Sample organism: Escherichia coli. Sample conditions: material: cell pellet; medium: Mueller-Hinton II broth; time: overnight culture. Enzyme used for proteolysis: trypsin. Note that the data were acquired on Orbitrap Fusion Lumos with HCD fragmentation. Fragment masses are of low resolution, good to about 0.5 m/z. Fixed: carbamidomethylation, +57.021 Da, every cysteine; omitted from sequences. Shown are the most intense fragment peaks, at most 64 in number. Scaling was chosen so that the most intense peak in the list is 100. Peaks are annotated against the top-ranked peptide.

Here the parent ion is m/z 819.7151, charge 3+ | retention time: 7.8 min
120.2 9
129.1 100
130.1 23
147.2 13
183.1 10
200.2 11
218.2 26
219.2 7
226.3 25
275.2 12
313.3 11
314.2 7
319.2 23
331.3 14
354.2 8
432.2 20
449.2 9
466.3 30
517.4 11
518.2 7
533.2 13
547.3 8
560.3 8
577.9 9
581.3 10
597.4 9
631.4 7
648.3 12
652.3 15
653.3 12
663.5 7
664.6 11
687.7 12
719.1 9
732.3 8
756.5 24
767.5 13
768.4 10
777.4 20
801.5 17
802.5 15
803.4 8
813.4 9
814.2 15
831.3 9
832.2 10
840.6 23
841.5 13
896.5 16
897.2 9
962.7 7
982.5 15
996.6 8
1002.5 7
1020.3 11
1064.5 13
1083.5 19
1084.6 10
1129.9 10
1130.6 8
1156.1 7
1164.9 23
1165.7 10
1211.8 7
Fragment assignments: y1 +K (147.2) | y2 +A (218.2) | y3 +L (331.3) | y8 (801.5) | y22^3 (777.4) | b10 (1083.5) | y1-H2O (129.1) | y3-H2O (313.3) | b2-NH3 (183.1) | b7-H2O (631.4) | b11-H2O^2 (597.4) | b10 isotope (1084.6)
Sequence: KAAAGYSNCCKDSGWGQDIGLAK [fairly confident]
Formula: C103H161N31O35S2
Mass error: +0.9 ppm
Share of listed intensity explained: 29%
Cleavages seen: 6 of 22
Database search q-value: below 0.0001
Protein match: Mating pair stabilization protein TraN (traN, P24082)
Location: 455-477
Species: Escherichia coli
Stretches of unproven order: A2-C10, K11-W15, G16-G20